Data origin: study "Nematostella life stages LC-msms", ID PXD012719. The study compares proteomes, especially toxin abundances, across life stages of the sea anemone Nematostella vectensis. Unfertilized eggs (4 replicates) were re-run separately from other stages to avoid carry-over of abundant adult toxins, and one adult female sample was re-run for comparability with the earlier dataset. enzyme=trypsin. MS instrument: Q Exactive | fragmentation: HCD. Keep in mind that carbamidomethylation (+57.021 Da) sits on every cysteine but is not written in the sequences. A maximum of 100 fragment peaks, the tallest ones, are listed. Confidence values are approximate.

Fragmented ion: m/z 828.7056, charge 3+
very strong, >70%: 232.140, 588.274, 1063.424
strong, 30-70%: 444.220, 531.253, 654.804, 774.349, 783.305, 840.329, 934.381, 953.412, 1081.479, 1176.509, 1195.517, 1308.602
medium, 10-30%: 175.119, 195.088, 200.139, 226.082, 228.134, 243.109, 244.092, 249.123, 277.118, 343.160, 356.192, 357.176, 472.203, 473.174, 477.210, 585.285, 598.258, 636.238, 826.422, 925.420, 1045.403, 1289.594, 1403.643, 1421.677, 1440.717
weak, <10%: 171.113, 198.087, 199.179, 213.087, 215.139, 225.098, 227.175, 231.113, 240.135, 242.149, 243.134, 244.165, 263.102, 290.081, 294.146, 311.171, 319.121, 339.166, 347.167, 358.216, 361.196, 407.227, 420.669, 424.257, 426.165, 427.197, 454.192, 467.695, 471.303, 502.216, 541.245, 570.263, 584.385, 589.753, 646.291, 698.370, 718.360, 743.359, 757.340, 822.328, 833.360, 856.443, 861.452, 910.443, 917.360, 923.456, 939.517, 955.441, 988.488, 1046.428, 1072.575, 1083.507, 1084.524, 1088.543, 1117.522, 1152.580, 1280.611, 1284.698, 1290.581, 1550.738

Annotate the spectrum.
m/z 175.119: y1 +R
m/z 232.140: y2 +G
m/z 347.167: y3 +D
m/z 444.220: y4 +P
m/z 531.253: y5 +S
m/z 588.274: y6 +G
m/z 774.349: y7 +W
m/z 934.381: y8 +C
m/z 467.695: y8^2+
m/z 1063.424: y9 +E
m/z 1176.509: y10 +I
m/z 1289.594: y11 +L
m/z 1403.643: y12 +N
m/z 195.088: b2 +HG
m/z 473.174: b4 +YD
m/z 636.238: b5 +Y
m/z 783.305: b6 +F
m/z 840.329: b7 +G
m/z 420.669: b7^2+
m/z 953.412: b8 +I
m/z 477.210: b8^2+
m/z 1081.479: b9 +Q
m/z 541.245: b9^2+
m/z 1195.517: b10 +N
m/z 598.258: b10^2+
m/z 1308.602: b11 +L
m/z 654.804: b11^2+
m/z 1421.677: b12 +I
m/z 1550.738: b13 +E
m/z 427.197: y4-17
m/z 570.263: y6-18
m/z 917.360: y8-17
m/z 1045.403: y9-18
m/z 822.328: b7-18
m/z 589.753: b10-17^2+
m/z 1290.581: b11-18
m/z 646.291: b11-17^2+
m/z 925.420: a8
m/z 1280.611: a11
m/z 171.113: int GI
m/z 199.179: int LI-28
m/z 200.139: int NL-28
m/z 213.087: int PD
m/z 215.139: int IE-28
m/z 227.175: int LI
m/z 228.134: int NL
m/z 242.149: int IQ
m/z 243.109: int QN
m/z 243.134: int IE
m/z 290.081: int EC
m/z 356.192: int IQN
m/z 426.165: int DYF

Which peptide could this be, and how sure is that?
HGYDYFGIQNLIECWGSPDGR, 0.99